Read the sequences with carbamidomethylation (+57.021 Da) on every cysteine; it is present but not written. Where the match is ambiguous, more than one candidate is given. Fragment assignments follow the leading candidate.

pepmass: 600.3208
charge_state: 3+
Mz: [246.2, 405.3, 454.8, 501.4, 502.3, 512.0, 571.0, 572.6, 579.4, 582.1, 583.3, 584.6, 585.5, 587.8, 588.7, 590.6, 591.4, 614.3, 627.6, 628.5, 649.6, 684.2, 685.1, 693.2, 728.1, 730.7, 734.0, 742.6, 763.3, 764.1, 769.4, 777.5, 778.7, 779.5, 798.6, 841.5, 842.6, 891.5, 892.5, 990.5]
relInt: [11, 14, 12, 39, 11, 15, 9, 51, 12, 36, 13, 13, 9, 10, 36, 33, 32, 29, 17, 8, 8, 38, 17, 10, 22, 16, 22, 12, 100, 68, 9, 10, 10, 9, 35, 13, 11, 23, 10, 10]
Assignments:
y4: 501.4
y5 +I: 614.3
y6 +Y: 777.5
y7 +N: 891.5
y8 +V: 990.5
y12^2: 728.1
y13^2 +A: 763.3
b7^2: 405.3
b8^2 +V: 454.8
b9^2 +N: 512.0
a2: 246.2
y4 M+1: 502.3
y7 M+1: 892.5
Potential peptides:
1. CLALDHVVNYINVLR, probability 0.90
Chemical formula: C80H131N23O22S; Monoisotopic mass: 1797.9560 Da; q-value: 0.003

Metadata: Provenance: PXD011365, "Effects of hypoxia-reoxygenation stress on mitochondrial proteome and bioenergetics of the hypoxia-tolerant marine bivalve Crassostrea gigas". Sample origin: Magallana gigas. Sample details: material: gill mitochondria; extract: phosphoprotein-enriched mitochondrial proteins. Cleavage enzyme: trypsin. Low-resolution MS/MS; allow 0.5 m/z on fragment masses.